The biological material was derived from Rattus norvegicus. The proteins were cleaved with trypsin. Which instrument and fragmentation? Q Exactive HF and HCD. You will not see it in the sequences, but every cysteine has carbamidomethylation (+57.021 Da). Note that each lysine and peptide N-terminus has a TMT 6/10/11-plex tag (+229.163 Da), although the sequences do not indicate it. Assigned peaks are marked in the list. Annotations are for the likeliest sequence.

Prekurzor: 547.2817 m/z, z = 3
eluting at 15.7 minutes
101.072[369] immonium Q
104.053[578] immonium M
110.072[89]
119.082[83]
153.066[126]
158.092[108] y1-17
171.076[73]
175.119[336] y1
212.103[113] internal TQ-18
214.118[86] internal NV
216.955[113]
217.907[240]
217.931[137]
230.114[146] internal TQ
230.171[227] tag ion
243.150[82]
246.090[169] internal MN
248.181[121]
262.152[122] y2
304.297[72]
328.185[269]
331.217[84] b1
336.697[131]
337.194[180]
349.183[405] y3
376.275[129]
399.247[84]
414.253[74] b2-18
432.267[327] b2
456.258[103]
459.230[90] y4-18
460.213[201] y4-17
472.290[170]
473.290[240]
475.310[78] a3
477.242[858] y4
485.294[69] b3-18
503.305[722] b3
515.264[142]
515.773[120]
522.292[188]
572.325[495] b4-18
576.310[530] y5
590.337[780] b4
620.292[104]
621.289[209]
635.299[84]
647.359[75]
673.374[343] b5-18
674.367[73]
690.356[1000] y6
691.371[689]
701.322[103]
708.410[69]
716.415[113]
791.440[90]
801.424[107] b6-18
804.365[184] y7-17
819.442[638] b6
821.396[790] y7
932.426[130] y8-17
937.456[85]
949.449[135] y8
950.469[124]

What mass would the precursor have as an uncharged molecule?
With 1.00728 as the proton mass, (m/z − 1.00728) × 3 = 1638.823 Da.

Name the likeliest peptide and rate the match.
TTASTQMNVQSSR, probability 99%

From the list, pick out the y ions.
y1, y2, y3, y4, y5, y6, y7 and y8.

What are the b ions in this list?
b1, b2, b3, b4 and b6.